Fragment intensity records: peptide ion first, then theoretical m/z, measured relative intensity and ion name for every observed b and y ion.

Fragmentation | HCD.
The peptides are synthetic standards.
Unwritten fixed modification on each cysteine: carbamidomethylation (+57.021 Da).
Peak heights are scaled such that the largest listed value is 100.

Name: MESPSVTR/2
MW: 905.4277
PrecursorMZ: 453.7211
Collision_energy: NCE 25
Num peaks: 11
175.119 1 y1
261.090 49 b2
276.167 3 y2
280.164 14 y5^2
323.680 18 y6^2
348.122 15 b3
375.235 2 y3
462.267 7 y4
559.320 48 y5
646.352 100 y6
775.394 28 y7

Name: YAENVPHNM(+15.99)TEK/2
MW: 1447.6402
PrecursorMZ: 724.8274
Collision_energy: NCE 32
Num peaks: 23
147.113 6 y1
235.108 25 b2
276.155 3 y2
364.150 13 b3
377.203 2 y3
436.700 13 y7^2
478.193 22 b4
486.234 2 y8^2
524.238 4 y4
543.256 2 y9^2
577.262 18 b5
607.777 5 y10^2
638.281 11 y5
643.296 7 y11^2
674.314 2 b6
775.340 8 y6
811.373 2 b7
872.393 100 y7
971.461 7 y8
1085.504 7 y9
1173.499 2 b10
1214.547 4 y10
1302.542 2 b11

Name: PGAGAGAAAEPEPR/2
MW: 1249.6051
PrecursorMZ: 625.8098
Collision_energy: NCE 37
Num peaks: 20
155.081 79 b2
175.119 27 y1
226.119 73 b3
272.172 100 y2
283.140 41 b4
354.177 21 b5
411.199 7 b6
482.236 14 b7
498.267 74 y4
553.273 8 b8
627.310 12 y5
698.347 23 y6
753.353 7 b10
769.384 42 y7
840.421 21 y8
897.442 81 y9
968.480 23 y10
1025.501 40 y11
1096.538 25 y12
1153.560 45 y13